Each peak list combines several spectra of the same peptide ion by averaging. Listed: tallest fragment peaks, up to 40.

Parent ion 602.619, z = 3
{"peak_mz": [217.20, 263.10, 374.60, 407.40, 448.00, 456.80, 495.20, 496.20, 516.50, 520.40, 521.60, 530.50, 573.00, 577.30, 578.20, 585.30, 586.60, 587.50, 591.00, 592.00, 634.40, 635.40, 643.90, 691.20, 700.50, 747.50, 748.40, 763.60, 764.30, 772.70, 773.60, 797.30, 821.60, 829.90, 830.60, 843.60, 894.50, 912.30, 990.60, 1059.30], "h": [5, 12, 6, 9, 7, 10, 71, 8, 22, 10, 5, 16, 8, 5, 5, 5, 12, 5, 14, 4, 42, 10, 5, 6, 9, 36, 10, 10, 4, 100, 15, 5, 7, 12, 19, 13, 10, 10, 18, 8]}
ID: FDYKDQDFLNLMEK - probable, 95%
Modified residues: none; Share of listed intensity explained: 61%; Protein: Cytochrome P450 2C6 (Cyp2c6, P05178); Position in protein: 187-200; Organism: Rattus norvegicus
Assigned peaks: b2 at 263.10, y6^2 at 374.60, y3 at 407.40, b7^2 at 456.80, y4 at 520.40, b8^2 at 530.50, b9^2 at 586.60, y5 at 634.40, y5 M+1 at 635.40, b10^2 at 643.90, b11^2 at 700.50, y6 at 747.50, y6 M+1 at 748.40, y12-H2O^2 at 763.60, y12^2 at 772.70, b6 at 797.30, y13^2 at 829.90, b13^2 at 830.60, y7 at 894.50, b7 at 912.30, b8 at 1059.30

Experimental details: This one is from Rattus norvegicus. Ion dissociation was performed by CID. Low-resolution MS/MS; allow 0.5 m/z on fragment masses.